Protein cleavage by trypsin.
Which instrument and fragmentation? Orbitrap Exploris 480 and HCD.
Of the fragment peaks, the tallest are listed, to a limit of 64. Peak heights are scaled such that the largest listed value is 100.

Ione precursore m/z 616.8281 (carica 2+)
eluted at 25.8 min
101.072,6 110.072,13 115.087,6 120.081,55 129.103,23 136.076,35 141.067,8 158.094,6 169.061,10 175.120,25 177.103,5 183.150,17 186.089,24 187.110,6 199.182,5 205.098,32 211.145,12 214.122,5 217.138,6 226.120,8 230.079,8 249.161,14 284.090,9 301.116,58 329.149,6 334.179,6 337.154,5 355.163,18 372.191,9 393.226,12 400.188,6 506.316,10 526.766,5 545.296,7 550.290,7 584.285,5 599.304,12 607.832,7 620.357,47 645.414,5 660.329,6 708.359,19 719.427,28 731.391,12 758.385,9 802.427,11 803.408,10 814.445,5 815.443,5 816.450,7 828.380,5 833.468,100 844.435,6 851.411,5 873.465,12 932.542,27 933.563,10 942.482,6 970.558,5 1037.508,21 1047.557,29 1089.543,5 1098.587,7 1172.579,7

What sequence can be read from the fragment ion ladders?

Precursor (2+) at m/z 616.8281: neutral mass 1231.642 Da.

The y series is read from the C-terminus and starts from water plus a proton (19.018):
y1 175.120: +156.102 = R
y3 393.226: +218.106 = maybe A + F; order not shown
y4 506.316: +113.090 = L/I
y5 620.357: +114.041 = N
y6 719.427: +99.070 = V
y7 833.468: +114.041 = N
y8 932.542: +99.074 = V
y9 1047.557: +115.015 = D
From: last y ion; to: whole peptide (MH+); difference: 185.09 = maybe A + N, or G + Q; order not shown

b ladder from the N-terminus, baseline proton = 1.007:
b2 186.089: +185.082 = maybe A + N, or G + Q; order not shown
b3 301.116: +115.027 = D
b4 400.188: +99.072 = V

From these steps alone: <gap 185.082>DVNVNL<gap 218.106>R. L = Leu or Ile.

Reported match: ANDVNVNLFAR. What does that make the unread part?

185.082: AN, 185.080 by calculation
218.106: FA, 218.106 by calculation
Whole peptide: calculated 1231.631 Da, measured 1231.642.

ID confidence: 0.99
Assigned peaks: 175.12 y1 +R | 393.23 y3 +FA | 506.32 y4 +L | 620.36 y5 +N | 719.43 y6 +V | 833.47 y7 +N | 932.54 y8 +V | 1047.56 y9 +D | 186.09 b2 +AN | 301.12 b3 +D | 400.19 b4 +V | 816.45 y7-NH3 | 169.06 b2-NH3 | 284.09 b3-NH3 | 158.09 a2 | 372.19 a4 | 607.83 precursor-H2O++ | 214.12 internal VN | 230.08 internal ND | 329.15 internal NDV | 120.08 imm F